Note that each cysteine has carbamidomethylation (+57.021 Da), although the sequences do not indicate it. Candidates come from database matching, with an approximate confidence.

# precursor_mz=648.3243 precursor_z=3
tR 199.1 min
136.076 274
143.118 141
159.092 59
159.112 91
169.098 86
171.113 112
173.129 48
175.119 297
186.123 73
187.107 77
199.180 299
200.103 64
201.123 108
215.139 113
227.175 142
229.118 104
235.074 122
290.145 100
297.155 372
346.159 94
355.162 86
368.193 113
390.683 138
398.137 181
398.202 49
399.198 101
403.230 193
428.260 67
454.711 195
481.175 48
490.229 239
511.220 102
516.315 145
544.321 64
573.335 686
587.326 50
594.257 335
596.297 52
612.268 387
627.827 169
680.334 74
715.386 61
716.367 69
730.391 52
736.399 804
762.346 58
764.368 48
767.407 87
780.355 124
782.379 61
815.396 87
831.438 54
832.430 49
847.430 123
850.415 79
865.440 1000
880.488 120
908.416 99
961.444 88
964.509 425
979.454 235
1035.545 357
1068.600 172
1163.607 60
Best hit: M[Oxidation]SYLTPAQAVEYGLIDR [99%]
Modified residues: oxidation on M1 | Theoretical neutral mass: 1941.9506 Da | Mass error: +0.2 ppm | Matched intensity: 75% | Cleavages seen: 14 of 16 | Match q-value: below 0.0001 | Neutral mass: 1941.951 Da | Stretches of unproven order: M1-S2, P6-A7
Fragment matches:
136.076 274 imm Y
143.118 141 int. AV-CO
159.092 59 ?
159.112 91 ?
169.098 86 int. PA
171.113 112 int. AV
173.129 48 ?
175.119 297 y1
186.123 73 ?
187.107 77 ?
199.180 299 int. LI-CO
200.103 64 int. AQ
201.123 108 int. VE-CO
215.139 113 int. LT
227.175 142 int. LI
229.118 104 int. VE
235.074 122 b2
290.145 100 y2
297.155 372 int. PAQ
346.159 94 ?
355.162 86 ?
368.193 113 int. PAQA
390.683 138 ?
398.137 181 b3
398.202 49 int. TPAQ
399.198 101 ?
403.230 193 y3
428.260 67 ?
454.711 195 ?
481.175 48 ?
490.229 239 ?
511.220 102 b4
516.315 145 y4
544.321 64 ?
573.335 686 y5
587.326 50 ?
594.257 335 b5-H2O
596.297 52 ?
612.268 387 b5
627.827 169 ?
680.334 74 ?
715.386 61 ?
716.367 69 ?
730.391 52 ?
736.399 804 y6
762.346 58 b7-H2O
764.368 48 ?
767.407 87 ?
780.355 124 b7
782.379 61 ?
815.396 87 ?
831.438 54 ?
832.430 49 ?
847.430 123 y7-H2O
850.415 79 ?
865.440 1000 y7
880.488 120 ?
908.416 99 b8
961.444 88 b9-H2O
964.509 425 y8
979.454 235 b9
1035.545 357 y9
1068.600 172 ?
1163.607 60 y10

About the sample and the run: The sample: organism: Synechococcus; treatment: uninfected. The proteins had been digested by trypsin. Acquired on Q Exactive with HCD.